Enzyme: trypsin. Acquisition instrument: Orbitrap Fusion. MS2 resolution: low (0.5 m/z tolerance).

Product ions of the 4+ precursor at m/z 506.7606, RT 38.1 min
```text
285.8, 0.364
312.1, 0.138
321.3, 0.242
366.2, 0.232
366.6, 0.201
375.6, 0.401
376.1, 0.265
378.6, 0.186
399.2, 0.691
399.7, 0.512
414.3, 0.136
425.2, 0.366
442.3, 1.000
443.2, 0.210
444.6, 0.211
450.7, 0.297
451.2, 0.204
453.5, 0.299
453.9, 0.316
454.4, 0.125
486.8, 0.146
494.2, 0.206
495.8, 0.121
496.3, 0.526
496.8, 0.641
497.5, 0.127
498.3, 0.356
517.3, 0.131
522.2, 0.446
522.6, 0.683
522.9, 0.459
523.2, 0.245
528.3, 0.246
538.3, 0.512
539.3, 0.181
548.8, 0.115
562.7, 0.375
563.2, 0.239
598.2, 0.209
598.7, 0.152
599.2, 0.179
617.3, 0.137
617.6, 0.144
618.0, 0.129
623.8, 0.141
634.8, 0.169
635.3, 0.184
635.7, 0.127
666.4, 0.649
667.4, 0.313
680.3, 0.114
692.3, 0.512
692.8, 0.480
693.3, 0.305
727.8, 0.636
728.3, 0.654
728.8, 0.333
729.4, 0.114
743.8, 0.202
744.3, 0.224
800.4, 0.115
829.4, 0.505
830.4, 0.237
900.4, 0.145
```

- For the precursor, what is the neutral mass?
  Neutral mass = 4 × (m/z − 1.00728) = 2023.013 Da.

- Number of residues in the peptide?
  14 residues.

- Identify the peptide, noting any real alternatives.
  [+304.2071]-HQADAC[+57.0215]HAYQIIHR (high)

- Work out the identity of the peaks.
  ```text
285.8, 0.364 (b2^2+)
312.1, 0.138 (y2)
321.3, 0.242 (b3^2+)
366.2, 0.232 (n/a)
366.6, 0.201 (n/a)
375.6, 0.401 (n/a)
376.1, 0.265 (n/a)
378.6, 0.186 (b4^2+)
399.2, 0.691 (n/a)
399.7, 0.512 (n/a)
414.3, 0.136 (a1 or b5^2+)
425.2, 0.366 (y3)
442.3, 1.000 (b1)
443.2, 0.210 (b1 isotope)
444.6, 0.211 (n/a)
450.7, 0.297 (y7^2+)
451.2, 0.204 (n/a)
453.5, 0.299 (n/a)
453.9, 0.316 (b9^3+)
454.4, 0.125 (n/a)
486.8, 0.146 (n/a)
494.2, 0.206 (b6^2+)
495.8, 0.121 (n/a)
496.3, 0.526 (n/a)
496.8, 0.641 (n/a)
497.5, 0.127 (n/a)
498.3, 0.356 (n/a)
517.3, 0.131 (n/a)
522.2, 0.446 (n/a)
522.6, 0.683 (n/a)
522.9, 0.459 (n/a)
523.2, 0.245 (n/a)
528.3, 0.246 (n/a)
538.3, 0.512 (y4)
539.3, 0.181 (y4 isotope)
548.8, 0.115 (n/a)
562.7, 0.375 (b7^2+)
563.2, 0.239 (n/a)
598.2, 0.209 (b8^2+)
598.7, 0.152 (n/a)
599.2, 0.179 (n/a)
617.3, 0.137 (n/a)
617.6, 0.144 (n/a)
618.0, 0.129 (n/a)
623.8, 0.141 (n/a)
634.8, 0.169 (n/a)
635.3, 0.184 (y10^2+)
635.7, 0.127 (n/a)
666.4, 0.649 (y5)
667.4, 0.313 (y5 isotope)
680.3, 0.114 (b9^2+)
692.3, 0.512 (y11^2+)
692.8, 0.480 (n/a)
693.3, 0.305 (n/a)
727.8, 0.636 (n/a)
728.3, 0.654 (y12^2+)
728.8, 0.333 (n/a)
729.4, 0.114 (n/a)
743.8, 0.202 (n/a)
744.3, 0.224 (b10^2+)
800.4, 0.115 (b11^2+)
829.4, 0.505 (y6)
830.4, 0.237 (y6 isotope)
900.4, 0.145 (y7)
```

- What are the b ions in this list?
  b1, b2, b3, b4, b6, b7, b8, b9, b10 and b11.

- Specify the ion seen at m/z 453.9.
  The peak at m/z 453.9 belongs to b9^3+, i.e. the first 9 residues (HQADACHAY), charge 3+.